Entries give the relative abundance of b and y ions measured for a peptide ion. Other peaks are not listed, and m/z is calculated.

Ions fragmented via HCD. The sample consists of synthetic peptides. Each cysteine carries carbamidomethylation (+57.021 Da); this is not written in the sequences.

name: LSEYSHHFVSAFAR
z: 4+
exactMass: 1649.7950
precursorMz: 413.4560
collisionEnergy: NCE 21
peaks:
513.244 : 100 "y13^3"
393.224 : 82 "y3"
551.294 : 69 "y5"
246.156 : 45 "y2"
501.227 : 43 "b8^2"
464.262 : 34 "y4"
594.278 : 30 "b10^2"
661.325 : 23 "y11^2"
197.116 : 22 "y3^2"
550.762 : 22 "b9^2"
427.693 : 17 "b7^2"
396.521 : 12 "b10^3"
629.796 : 12 "b11^2"
579.794 : 9 "y10^2"
201.123 : 8 "b2"
175.119 : 7 "y1"
276.150 : 7 "y5^2"
854.379 : 7 "b7"
484.234 : 6 "y12^3"
232.634 : 5 "y4^2"
536.278 : 5 "y9^2"
367.510 : 4 "b9^3"
441.219 : 4 "y11^3"
650.362 : 4 "y6"
334.487 : 3 "b8^3"
467.748 : 3 "y8^2"
797.430 : 2 "y7"
330.166 : 1 "b3"
1001.448 : 1 "b8"
//

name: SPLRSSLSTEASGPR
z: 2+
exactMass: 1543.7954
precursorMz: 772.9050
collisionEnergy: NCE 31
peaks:
487.262 : 100 "y5"
1091.533 : 91 "y11"
1058.548 : 82 "b10"
175.119 : 45 "y1"
454.277 : 36 "b4"
804.385 : 36 "y8"
1004.501 : 36 "y10"
1129.585 : 36 "b11"
1273.638 : 36 "b13"
1216.617 : 27 "b12"
329.193 : 18 "y3"
624.321 : 18 "y12^2"
680.863 : 18 "y13^2"
717.353 : 18 "y7"
729.389 : 18 "y14^2"
185.092 : 9 "b2"
298.176 : 9 "b3"
371.216 : 9 "b7^2"
416.225 : 9 "y4"
541.309 : 9 "b5"
616.305 : 9 "y6"
828.457 : 9 "b8"
917.469 : 9 "y9"
//

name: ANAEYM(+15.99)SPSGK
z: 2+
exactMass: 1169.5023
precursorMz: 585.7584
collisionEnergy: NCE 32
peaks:
186.087 : 100 "b2"
785.350 : 100 "y7"
388.219 : 73 "y4"
985.430 : 58 "y9"
475.251 : 57 "y5"
914.392 : 55 "y8"
622.286 : 47 "y6"
257.124 : 38 "b3"
204.134 : 13 "y2"
393.179 : 11 "y7^2"
291.166 : 10 "y3"
386.167 : 7 "b4"
147.113 : 5 "y1"
493.218 : 3 "y9^2"
550.240 : 3 "y10^2"
1099.472 : 2 "y10"
//

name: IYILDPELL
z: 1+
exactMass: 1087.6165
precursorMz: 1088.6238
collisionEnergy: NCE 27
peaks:
471.281 : 100 "y4"
277.155 : 41 "b2"
390.239 : 33 "b3"
618.350 : 23 "b5"
844.445 : 17 "b7"
957.529 : 15 "b8"
586.308 : 14 "y5"
503.323 : 6 "b4"
245.186 : 5 "y2"
699.392 : 4 "y6"
812.476 : 3 "y7"
374.229 : 2 "y3"
715.403 : 2 "b6"
//

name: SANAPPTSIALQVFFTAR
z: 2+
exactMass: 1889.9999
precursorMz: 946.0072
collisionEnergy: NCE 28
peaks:
774.433 : 100 "y14^2"
1547.858 : 17 "y14"
273.119 : 10 "b3"
344.156 : 10 "b4"
1450.805 : 9 "y13"
1052.589 : 8 "y9"
641.341 : 4 "y5"
809.951 : 4 "y15^2"
868.468 : 4 "y7"
740.409 : 3 "y6"
981.552 : 3 "y8"
1165.673 : 3 "y10"
1252.705 : 3 "y11"
347.204 : 2 "y3"
441.209 : 2 "b5"
494.272 : 2 "y4"
725.906 : 2 "y13^2"
726.342 : 1 "b8"
839.426 : 1 "b9"
//

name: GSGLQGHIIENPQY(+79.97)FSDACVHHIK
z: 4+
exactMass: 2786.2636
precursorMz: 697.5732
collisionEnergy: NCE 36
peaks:
534.315 : 100 "y4"
750.389 : 90 "b8"
397.256 : 87 "y3"
637.305 : 72 "b7"
561.245 : 68 "y13^3"
864.451 : 68 "y7"
1066.510 : 61 "y9"
841.363 : 58 "y13^2"
147.113 : 54 "y1"
793.414 : 54 "y6"
633.383 : 53 "y5"
1106.559 : 49 "b11"
1213.578 : 46 "y10"
979.478 : 45 "y8"
260.197 : 44 "y2"
992.516 : 43 "b10"
432.729 : 42 "y7^2"
863.473 : 38 "b9"
145.061 : 30 "b2"
607.293 : 27 "y10^2"
728.808 : 25 "y11^2"
533.759 : 21 "y9^2"
1456.608 : 19 "y11"
490.243 : 15 "y8^2"
315.166 : 12 "b4"
317.195 : 10 "y5^2"
443.225 : 8 "b5"
202.082 : 7 "b3"
267.661 : 6 "y4^2"
//

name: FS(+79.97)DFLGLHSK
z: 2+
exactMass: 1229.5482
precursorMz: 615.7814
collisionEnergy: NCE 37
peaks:
541.309 : 100 "y5"
371.204 : 87 "y3"
654.393 : 52 "y6"
234.145 : 37 "y2"
801.462 : 34 "y7"
147.113 : 18 "y1"
484.288 : 14 "y4"
916.489 : 8 "y8"
430.101 : 4 "b3"
327.700 : 3 "y6^2"
401.235 : 3 "y7^2"
//

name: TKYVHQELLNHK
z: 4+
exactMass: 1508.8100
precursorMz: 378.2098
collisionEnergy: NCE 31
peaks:
398.215 : 100 "y3"
284.172 : 82 "y2"
443.725 : 73 "b7^2"
511.299 : 63 "y4"
509.775 : 55 "y8^2"
379.203 : 38 "b6^2"
147.113 : 34 "y1"
230.150 : 32 "b2"
629.341 : 25 "b5"
559.309 : 24 "y9^2"
624.383 : 21 "y5"
753.425 : 18 "y6"
881.484 : 18 "y7"
886.442 : 18 "b7"
142.589 : 15 "y2^2"
340.186 : 11 "y8^3"
427.563 : 11 "y10^3"
441.246 : 11 "y7^2"
500.267 : 11 "b8^2"
312.695 : 10 "y5^2"
199.611 : 6 "y3^2"
256.153 : 6 "y4^2"
640.841 : 4 "y10^2"
//

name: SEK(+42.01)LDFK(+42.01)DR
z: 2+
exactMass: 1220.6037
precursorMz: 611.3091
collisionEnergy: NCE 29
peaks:
722.347 : 100 "y5"
835.431 : 89 "y6"
387.187 : 57 "b3"
503.272 : 36 "y7^2"
1005.536 : 36 "y7"
607.320 : 33 "y4"
217.082 : 14 "b2"
460.251 : 14 "y3"
175.119 : 12 "y1"
290.146 : 7 "y2"
500.271 : 4 "b4"
567.793 : 3 "y8^2"
//

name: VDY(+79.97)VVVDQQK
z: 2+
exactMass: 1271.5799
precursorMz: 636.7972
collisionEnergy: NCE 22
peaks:
617.325 : 100 "y5"
557.201 : 76 "b4"
716.394 : 76 "y6"
518.257 : 75 "y4"
656.269 : 65 "b5"
458.132 : 57 "b3"
1058.492 : 35 "y8"
815.462 : 33 "y7"
755.338 : 29 "b6"
587.263 : 24 "y9^2"
215.103 : 20 "b2"
1173.519 : 17 "y9"
403.230 : 12 "y3"
870.365 : 9 "b7"
147.113 : 7 "y1"
275.171 : 6 "y2"
1126.482 : 5 "b9"
529.750 : 4 "y8^2"
998.423 : 3 "b8"
//

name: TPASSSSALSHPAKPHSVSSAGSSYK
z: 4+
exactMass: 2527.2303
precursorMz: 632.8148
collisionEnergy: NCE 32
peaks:
751.884 : 100 "y15^2"
777.384 : 87 "y24^3"
753.705 : 70 "y23^3"
199.108 : 44 "b2"
724.694 : 30 "y22^3"
863.929 : 28 "y17^2"
603.791 : 27 "y12^2"
786.363 : 26 "y8"
972.463 : 25 "y10"
147.113 : 24 "y1"
695.684 : 20 "y21^3"
820.413 : 20 "y16^2"
270.145 : 19 "b3"
809.735 : 14 "y25^3"
885.431 : 12 "y9"
541.262 : 11 "y5"
666.673 : 11 "y20^3"
699.331 : 11 "y7"
547.278 : 10 "y16^3"
501.591 : 8 "y15^3"
920.471 : 8 "y18^2"
1043.022 : 8 "y21^2"
357.177 : 7 "b4"
513.746 : 7 "b11^2"
667.839 : 7 "y13^2"
689.310 : 6 "b8"
703.357 : 6 "y14^2"
310.176 : 5 "y2"
576.288 : 5 "y17^3"
612.299 : 5 "y6"
740.361 : 5 "b24^3"
822.410 : 5 "b17^2"
999.506 : 5 "y20^2"
1109.522 : 4 "y11"
//

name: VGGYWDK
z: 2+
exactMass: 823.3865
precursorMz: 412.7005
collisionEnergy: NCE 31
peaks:
725.325 : 100 "y6"
448.219 : 24 "y3"
262.140 : 23 "y2"
668.304 : 20 "y5"
157.097 : 11 "b2"
147.113 : 8 "y1"
611.282 : 6 "y4"
214.119 : 2 "b3"
//

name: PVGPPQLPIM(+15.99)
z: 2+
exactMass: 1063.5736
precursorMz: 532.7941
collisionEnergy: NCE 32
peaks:
376.190 : 100 "y3"
166.053 : 97 "y1"
689.398 : 70 "b7"
576.314 : 42 "b6"
279.137 : 24 "y2"
899.535 : 14 "b9"
489.274 : 13 "y4"
786.451 : 7 "b8"
197.128 : 6 "b2"
351.203 : 5 "b4"
254.150 : 4 "b3"
448.255 : 3 "b5"
//